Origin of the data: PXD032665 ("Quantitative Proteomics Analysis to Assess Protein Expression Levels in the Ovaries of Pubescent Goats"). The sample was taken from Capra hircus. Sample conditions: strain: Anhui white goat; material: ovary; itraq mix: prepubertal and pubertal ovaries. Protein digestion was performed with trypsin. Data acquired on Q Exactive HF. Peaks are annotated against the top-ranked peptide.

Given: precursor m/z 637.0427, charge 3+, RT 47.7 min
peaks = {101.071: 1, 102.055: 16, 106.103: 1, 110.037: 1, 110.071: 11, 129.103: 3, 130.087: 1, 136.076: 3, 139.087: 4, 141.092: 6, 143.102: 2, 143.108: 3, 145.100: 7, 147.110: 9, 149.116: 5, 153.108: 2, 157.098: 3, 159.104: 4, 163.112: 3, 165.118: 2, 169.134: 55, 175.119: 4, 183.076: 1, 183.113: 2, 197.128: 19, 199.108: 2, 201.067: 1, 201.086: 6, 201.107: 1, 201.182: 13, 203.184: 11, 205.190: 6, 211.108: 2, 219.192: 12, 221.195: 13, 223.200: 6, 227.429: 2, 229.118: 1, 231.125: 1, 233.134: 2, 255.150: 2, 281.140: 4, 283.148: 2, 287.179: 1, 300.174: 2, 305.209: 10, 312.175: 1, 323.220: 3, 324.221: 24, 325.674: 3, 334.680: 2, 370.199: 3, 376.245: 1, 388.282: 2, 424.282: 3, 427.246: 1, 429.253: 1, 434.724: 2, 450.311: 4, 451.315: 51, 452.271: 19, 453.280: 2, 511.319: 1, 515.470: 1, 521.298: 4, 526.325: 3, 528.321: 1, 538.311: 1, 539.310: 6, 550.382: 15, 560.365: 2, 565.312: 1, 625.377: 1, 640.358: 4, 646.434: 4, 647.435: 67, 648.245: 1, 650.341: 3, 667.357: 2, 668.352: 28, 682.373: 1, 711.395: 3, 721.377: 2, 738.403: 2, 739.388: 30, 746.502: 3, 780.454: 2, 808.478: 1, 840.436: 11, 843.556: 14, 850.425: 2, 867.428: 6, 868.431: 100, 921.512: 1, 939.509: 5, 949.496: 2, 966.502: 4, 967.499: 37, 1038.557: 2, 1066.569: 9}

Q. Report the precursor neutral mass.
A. A neutral mass of 1908.106 Da follows from (m/z − 1.00728) × 3.

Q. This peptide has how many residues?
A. 12 amino acid residues.

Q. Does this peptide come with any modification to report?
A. Yes. Modification entry: an iTRAQ 8-plex tag on the N-terminus and an iTRAQ 8-plex tag on K12.

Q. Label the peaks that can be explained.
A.
ion	m/z
y1	451.315
y2	550.382
y3	647.435
y3++	324.221
y4	746.502
y5	843.556
b2	539.310
b3	668.352
b4	739.388
b5	868.431
b6	967.499
b7	1066.569
b2-H2O	521.298
b3-H2O	650.341
b4-H2O	721.377
b5-H2O	850.425
b6-H2O	949.496
a1	424.282
a2	511.319
a3	640.358
a4	711.395
a5	840.436
a6	939.509
int(VP-CO)	169.134
int(EA-H2O)	183.076
int(VP)	197.128
int(EA)	201.086
int(EV-H2O)	211.108
int(EV)	229.118
imm. E	102.055
intact tag	305.209

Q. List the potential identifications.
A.
  [+304.2054]-FSEAEVVPVPVK[+304.2054] [99%]

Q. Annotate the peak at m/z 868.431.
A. The m/z 868.431 peak is b5, meaning the first 5 residues (FSEAE), charge 1+.

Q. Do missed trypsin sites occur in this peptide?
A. The peptide contains none.

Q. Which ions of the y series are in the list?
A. y1, y2, y3, y4 and y5.